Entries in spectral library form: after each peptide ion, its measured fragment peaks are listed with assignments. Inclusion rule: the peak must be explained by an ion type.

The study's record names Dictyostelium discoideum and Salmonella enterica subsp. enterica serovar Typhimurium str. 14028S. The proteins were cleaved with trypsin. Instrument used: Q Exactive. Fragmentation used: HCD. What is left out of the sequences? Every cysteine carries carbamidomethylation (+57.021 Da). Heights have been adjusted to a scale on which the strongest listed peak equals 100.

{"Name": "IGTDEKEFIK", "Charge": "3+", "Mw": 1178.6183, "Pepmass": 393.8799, "mz": [120.0804,129.1017,130.0857,131.0808,141.0651,147.1121,159.0757,171.1120,260.1955,388.2198,407.2631,454.7379,505.2610,518.2975,524.7664,533.7716,536.3046,664.3997,793.4403,908.4670], "intensity": [24,90,68,29,21,100,21,20,31,40,17,26,25,17,42,92,23,22,19,32], "ion": ["immonium F","y1-H2O","y1-NH3","internal GT-CO","internal GT-H2O","y1","internal GT","b2","y2","y6-H2O++","y3","y7++","y8++","y4-H2O","y9-H2O++","y9++","y4","y5","y6","y7"]}
Match confidence: 99%